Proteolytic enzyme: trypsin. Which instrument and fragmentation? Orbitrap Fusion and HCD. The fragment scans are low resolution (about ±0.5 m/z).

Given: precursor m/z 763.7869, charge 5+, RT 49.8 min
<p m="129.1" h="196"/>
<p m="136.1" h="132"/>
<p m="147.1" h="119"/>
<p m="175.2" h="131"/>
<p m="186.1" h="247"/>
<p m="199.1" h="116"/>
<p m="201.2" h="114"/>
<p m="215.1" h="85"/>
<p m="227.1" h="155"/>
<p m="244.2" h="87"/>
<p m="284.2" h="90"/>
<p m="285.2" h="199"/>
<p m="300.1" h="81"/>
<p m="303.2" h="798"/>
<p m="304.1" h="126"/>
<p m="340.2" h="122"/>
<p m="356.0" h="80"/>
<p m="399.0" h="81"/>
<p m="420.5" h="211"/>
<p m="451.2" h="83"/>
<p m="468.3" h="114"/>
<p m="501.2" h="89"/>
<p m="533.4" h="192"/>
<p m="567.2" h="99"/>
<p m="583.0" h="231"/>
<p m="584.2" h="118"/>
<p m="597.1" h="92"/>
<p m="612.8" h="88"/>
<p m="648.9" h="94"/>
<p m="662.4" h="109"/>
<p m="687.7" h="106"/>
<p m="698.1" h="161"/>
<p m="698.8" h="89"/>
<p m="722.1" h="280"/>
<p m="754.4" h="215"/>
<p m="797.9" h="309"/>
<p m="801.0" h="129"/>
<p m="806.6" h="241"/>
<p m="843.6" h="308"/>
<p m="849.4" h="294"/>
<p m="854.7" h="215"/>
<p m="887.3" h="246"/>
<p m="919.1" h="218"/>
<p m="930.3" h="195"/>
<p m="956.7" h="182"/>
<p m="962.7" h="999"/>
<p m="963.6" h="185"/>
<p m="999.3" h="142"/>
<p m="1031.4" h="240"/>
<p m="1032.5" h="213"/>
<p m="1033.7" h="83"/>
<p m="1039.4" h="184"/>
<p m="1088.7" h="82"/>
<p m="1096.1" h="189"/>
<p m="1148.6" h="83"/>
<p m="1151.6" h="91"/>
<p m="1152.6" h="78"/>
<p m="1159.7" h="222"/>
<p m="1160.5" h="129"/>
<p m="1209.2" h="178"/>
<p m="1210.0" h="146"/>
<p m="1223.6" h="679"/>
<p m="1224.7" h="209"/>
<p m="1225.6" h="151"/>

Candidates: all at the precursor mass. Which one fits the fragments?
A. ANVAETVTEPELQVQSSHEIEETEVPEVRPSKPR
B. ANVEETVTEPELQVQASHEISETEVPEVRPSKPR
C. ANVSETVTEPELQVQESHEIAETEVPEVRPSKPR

C
Matches (b and y ions) = 12 for A, 12 for B and 24 for C.

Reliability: 0.99
Peak assignments: y1+ at 175.2; b2+ at 186.1; y4++ at 244.2; b3+ at 285.2; y7++ at 420.5; b5+ at 501.2; y9++ at 533.4; y10++ at 583.0; y12++ at 698.1; y14++ at 797.9; y21+++ at 806.6; y22+++ at 849.4; y15++ at 854.7; y16++ at 919.1; y18++ at 1031.4; y20++ at 1159.7; y21++ at 1209.2